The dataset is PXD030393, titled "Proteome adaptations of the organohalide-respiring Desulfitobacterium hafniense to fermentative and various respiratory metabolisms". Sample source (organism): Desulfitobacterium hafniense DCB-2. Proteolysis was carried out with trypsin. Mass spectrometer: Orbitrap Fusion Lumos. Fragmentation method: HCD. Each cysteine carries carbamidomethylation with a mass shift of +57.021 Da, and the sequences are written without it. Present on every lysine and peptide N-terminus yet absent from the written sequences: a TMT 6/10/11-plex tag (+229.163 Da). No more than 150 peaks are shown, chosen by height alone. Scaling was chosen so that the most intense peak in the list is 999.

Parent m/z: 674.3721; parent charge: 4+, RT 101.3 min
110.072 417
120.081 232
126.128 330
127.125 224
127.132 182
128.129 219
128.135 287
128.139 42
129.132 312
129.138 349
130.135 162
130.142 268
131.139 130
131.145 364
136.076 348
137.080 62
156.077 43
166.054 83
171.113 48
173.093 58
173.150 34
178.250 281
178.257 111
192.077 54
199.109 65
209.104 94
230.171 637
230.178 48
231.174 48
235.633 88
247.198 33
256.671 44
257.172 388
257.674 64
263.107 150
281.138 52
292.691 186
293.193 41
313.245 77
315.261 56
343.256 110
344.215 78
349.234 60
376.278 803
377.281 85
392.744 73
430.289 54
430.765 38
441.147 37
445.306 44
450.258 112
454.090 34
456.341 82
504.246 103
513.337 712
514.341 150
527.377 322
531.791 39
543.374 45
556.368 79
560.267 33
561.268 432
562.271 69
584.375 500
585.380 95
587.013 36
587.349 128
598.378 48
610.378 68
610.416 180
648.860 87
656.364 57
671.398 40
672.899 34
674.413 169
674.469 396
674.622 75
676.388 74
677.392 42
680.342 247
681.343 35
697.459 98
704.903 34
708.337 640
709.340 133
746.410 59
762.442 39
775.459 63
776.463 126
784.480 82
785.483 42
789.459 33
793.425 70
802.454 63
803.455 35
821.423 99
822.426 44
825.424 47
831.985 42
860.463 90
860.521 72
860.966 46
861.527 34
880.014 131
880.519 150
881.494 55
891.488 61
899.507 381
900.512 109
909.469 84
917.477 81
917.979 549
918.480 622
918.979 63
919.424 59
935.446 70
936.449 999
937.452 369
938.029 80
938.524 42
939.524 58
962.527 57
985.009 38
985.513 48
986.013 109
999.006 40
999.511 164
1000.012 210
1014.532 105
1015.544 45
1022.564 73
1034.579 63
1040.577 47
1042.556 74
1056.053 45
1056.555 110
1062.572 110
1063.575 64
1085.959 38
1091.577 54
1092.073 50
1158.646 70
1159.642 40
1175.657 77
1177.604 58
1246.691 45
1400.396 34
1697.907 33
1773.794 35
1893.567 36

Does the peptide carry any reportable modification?
Negative.

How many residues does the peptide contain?
Residues: 17.

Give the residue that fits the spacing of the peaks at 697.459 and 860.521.
For a gap of 163.062, the match is tyrosine (Y), with residue mass 163.063.

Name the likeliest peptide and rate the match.
NCGFIDPTKLDDYLAHK (99%)

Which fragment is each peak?
110.072: imm(H), 120.081: imm(F), 126.128: tag reporter, 127.125: tag reporter, 127.132: tag reporter, 128.129: tag reporter, 128.135: tag reporter, 128.139: tag reporter, 129.132: tag reporter, 129.138: tag reporter, 130.135: tag reporter, 130.142: tag reporter, 131.139: tag reporter, 131.145: tag reporter, 136.076: imm(Y), 137.080: imm(Y) M+1, 171.113: int. PT-CO, 199.109: int. PT, 209.104: int. AH, 230.171: tag ion, 231.174: tag ion M+1, 257.172: y2++, 257.674: y2++ M+1, 292.691: y3++, 293.193: y3++ M+1, 344.215: b1, 349.234: y4++, 376.278: y1, 377.281: y1 M+1, 430.765: y5++, 504.246: b2, 513.337: y2, 514.341: y2 M+1, 556.368: int. PTK, 561.268: b3, 562.271: b3 M+1, 584.375: y3, 585.380: y3 M+1, 587.013: y11+++, 671.398: int. DPTK, 680.342: a4, 681.343: a4 M+1, 697.459: y4, 708.337: b4, 709.340: b4 M+1, 746.410: b9++, 784.480: int. PTKLD, 785.483: int. PTKLD M+1, 793.425: a5, 821.423: b5, 822.426: b5 M+1, 860.463: b11++, 860.521: y5, 860.966: b11++ M+1, 861.527: y5 M+1, 880.014: y11++, 880.519: y11++ M+1, 899.507: int. PTKLDD, 900.512: int. PTKLDD M+1, 909.469: b12-NH3++, 917.979: b12++, 918.480: b12++ M+1, 918.979: b12++ M+2, 919.424: b6-NH3, 936.449: b6, 937.452: b6 M+1, 999.511: b13++, 1000.012: b13++ M+1, 1056.053: b14++, 1056.555: b14++ M+1, 1091.577: b15++, 1092.073: b15++ M+1

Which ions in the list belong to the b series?
b1, b2, b3, b4, b5, b6, b9, b11, b12, b13, b14 and b15.

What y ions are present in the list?
y1, y2, y3, y4, y5 and y11.

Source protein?
NADH dehydrogenase (Quinone) (Dhaf_1397, B8FNS8), residues 123 to 139.